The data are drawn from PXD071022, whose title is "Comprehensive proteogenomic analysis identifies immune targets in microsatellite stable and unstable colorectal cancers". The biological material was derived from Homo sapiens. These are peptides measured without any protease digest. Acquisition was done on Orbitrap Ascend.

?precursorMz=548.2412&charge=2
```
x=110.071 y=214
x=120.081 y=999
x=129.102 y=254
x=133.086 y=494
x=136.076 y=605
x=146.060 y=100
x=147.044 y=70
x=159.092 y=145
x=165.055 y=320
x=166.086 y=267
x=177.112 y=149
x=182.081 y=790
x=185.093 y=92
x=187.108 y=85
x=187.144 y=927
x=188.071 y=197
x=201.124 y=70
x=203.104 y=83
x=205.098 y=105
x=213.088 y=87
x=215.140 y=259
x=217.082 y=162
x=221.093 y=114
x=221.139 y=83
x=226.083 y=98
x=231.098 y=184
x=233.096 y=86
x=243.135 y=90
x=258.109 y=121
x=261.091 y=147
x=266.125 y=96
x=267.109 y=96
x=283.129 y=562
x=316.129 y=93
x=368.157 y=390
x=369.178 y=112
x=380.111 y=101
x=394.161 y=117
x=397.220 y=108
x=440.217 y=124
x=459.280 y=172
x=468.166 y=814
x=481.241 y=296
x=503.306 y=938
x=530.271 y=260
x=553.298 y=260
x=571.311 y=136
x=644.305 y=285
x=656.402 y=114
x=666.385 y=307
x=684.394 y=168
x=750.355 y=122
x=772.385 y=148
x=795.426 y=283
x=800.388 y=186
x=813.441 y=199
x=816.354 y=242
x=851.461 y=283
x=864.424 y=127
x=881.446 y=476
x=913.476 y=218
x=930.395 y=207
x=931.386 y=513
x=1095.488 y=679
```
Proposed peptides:
- TEHIYGDNF	very strong, 99%
Theoretical neutral mass: 1094.4669 Da; Precursor error: +0.9 ppm; Share of listed intensity explained: 23%; Backbone bonds with an ion: 6 of 8; Source protein: Ubiquitin-like modifier-activating enzyme 7 (UBA7, P41226); Organism: Homo sapiens; Order not shown by the fragments: T1-E2, G6-D7
Identified fragments:
y(1) 166.09
b(2) 231.10
b(3) 368.16
b(4) 481.24
b(5) 644.31
b(7) 816.35
b(8) 930.40
b(2)-H2O 213.09
a(2) 203.10
immonium H 110.07
immonium F 120.08
immonium Y 136.08